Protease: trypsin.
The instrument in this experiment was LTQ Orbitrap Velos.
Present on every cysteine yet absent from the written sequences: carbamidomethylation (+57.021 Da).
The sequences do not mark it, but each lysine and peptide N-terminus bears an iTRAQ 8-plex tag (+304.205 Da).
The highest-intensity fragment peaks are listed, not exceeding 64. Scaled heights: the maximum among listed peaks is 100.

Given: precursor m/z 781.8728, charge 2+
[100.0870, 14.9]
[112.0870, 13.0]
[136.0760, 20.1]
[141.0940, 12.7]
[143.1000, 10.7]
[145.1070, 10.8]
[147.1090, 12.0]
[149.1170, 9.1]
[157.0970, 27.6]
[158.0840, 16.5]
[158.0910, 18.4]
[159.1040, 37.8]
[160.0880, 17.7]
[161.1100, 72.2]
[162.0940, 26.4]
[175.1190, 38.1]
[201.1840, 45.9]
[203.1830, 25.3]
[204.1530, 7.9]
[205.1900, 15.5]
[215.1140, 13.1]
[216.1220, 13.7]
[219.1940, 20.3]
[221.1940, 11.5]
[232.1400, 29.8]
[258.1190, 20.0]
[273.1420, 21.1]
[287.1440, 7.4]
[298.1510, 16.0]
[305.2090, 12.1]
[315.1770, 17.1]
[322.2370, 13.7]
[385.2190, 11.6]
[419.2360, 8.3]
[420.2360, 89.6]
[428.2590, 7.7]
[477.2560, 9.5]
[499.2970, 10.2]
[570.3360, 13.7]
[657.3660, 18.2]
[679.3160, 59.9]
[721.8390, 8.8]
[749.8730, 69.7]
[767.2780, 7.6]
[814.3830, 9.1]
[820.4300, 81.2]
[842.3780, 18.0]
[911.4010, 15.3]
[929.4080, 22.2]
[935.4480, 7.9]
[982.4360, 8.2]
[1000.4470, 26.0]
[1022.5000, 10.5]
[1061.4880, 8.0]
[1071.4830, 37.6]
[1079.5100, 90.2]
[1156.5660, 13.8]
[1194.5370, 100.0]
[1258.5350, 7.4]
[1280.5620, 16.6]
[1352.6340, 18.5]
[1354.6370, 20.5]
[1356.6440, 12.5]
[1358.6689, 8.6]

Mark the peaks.
1079.5100 is y11-CH4SO | 420.2360 is b1 | 820.4300 is y8-CH4SO | 749.8730 is precursor-CH4SO^2+ | 679.3160 is b4 | 175.1190 is y1 | 1071.4830 is b8 | 232.1400 is y2 | 1000.4470 is b7 | 929.4080 is b6 | 136.0760 is imm(Y) | 158.0910 is y1-NH3 | 657.3660 is y7-CH4SO | 842.3780 is b5 | 315.1770 is y3-CH4SO | 911.4010 is b6-H2O | 570.3360 is y6-CH4SO | 215.1140 is y2-NH3 | 112.0870 is imm(R-NH3) | 305.2090 is tag ion | 499.2970 is y5-CH4SO | 477.2560 is b2 | 814.3830 is a5 | 982.4360 is b7-H2O | 935.4480 is y9-CH4SO | 428.2590 is y4-CH4SO

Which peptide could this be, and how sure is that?
DGSDYSAAIM(ox)GR, probability 99%

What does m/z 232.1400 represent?
Peak m/z 232.1400 -> y2: the last 2 residues (GR), charge 1+.

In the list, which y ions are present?
y1 and y2.